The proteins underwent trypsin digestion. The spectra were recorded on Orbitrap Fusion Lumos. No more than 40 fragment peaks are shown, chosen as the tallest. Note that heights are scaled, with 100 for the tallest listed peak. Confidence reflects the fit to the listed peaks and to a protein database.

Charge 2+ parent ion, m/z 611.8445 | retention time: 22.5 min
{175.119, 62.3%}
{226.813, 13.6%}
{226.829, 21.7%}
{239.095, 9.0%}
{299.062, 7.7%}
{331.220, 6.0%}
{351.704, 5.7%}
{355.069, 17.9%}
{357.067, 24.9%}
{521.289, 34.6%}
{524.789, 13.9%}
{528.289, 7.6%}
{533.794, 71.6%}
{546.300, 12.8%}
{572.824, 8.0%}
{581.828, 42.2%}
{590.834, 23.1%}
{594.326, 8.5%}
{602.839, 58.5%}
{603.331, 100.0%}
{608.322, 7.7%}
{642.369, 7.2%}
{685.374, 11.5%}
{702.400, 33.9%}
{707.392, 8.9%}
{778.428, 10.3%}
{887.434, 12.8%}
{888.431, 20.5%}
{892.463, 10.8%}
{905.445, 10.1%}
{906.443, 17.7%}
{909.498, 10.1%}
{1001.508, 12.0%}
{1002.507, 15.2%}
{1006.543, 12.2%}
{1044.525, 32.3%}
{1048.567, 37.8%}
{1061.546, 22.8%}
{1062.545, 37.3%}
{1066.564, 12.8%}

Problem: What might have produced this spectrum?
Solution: [+304.2071]-TDSVANRR - 99%

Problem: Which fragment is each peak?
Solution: 175.119 -> y1, 331.220 -> y2, 702.400 -> y6, 351.704 -> y6^2+, 521.289 -> b2, 608.322 -> b3, 707.392 -> b4, 778.428 -> b5, 892.463 -> b6, 1048.567 -> b7, 524.789 -> b7^2+, 685.374 -> y6-NH3, 602.839 -> parent-H2O^2+, 603.331 -> parent-NH3^2+